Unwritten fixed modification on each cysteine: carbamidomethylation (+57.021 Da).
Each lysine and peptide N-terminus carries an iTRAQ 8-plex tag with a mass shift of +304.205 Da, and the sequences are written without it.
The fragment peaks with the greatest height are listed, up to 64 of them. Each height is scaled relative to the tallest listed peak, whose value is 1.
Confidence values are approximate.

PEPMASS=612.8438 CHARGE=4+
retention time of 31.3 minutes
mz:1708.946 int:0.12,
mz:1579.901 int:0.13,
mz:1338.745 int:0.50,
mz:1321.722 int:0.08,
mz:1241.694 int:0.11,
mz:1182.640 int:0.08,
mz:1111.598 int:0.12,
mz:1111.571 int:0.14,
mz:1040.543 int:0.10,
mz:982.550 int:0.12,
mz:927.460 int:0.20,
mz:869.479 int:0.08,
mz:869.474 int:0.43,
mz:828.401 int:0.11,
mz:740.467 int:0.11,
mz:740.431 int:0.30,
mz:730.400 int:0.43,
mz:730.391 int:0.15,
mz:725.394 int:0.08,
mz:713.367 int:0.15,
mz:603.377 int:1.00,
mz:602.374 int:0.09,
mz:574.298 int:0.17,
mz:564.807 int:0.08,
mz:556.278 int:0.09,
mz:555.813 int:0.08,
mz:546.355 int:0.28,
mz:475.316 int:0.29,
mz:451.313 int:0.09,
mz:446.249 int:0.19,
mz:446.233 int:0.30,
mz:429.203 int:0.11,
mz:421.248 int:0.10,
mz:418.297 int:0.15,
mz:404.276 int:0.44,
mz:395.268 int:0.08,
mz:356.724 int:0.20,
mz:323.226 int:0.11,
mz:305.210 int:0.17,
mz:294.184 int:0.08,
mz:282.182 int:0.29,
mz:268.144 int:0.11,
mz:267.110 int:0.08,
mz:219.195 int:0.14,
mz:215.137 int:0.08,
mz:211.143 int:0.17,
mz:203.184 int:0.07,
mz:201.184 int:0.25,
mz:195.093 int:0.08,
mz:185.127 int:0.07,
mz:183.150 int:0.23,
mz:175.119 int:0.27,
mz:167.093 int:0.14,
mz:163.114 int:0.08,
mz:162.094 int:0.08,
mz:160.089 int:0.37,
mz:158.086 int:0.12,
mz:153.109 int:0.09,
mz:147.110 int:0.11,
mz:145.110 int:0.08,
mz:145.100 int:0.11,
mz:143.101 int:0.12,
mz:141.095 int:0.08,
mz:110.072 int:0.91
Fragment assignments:
y1+ +R 175.119
y4+ +PSS 446.233
y6+ +QR 730.400
y10++ 564.807
y11+ +L 1241.694
y12+ +P 1338.745
y14+ +LQ 1579.901
y15+ +E 1708.946
b1+ +V 404.276
b2+ +A 475.316
b3+ +A 546.355
b4+ +G 603.377
b5+ +H 740.431
b6+ +E 869.479
b7+ +L 982.550
b8++ +Q 555.813
y4-NH3+ 429.203
y6-NH3+ 713.367
y7-NH3+ 828.401
y8-NH3+ 927.460
y9-NH3+ 1040.543
y10-NH3+ 1111.598
y12-NH3+ 1321.722
y13-NH3++ 725.394
internal PL-CO 183.150
internal LA 185.127
internal PL 211.143
internal HE 267.110
internal PLA 282.182
imm. H 110.072
intact tag 305.210
Possible sequences:
1) VAAGHELQPLAIVDQRPSSR, 0.99
Modifications: only the fixed ones | Elemental formula: C99[13C]7H178N33[15N]O32 | Bonds covered: 13 of 19 | Observed mass: 2447.346 Da | Residues the ladder does not order: A11-D14, Q15-R16, P17-S19

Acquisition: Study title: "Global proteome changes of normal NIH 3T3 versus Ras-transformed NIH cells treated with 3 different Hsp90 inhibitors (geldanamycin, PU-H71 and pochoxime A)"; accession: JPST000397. This one is from Mus musculus. Recorded for this sample: material: cultured fibroblast cells; time: 24 h treatment; medium: DMEM with 10% fetal bovine serum; mixed in run: normal NIH-3T3 and Ras-transformed NIH-3T3 cells treated with vehicle (DMSO), geldanamycin, PU-H71 or pochoxime A. Proteolytic enzyme: trypsin. Tandem mass spectra were obtained on TripleTOF 5600.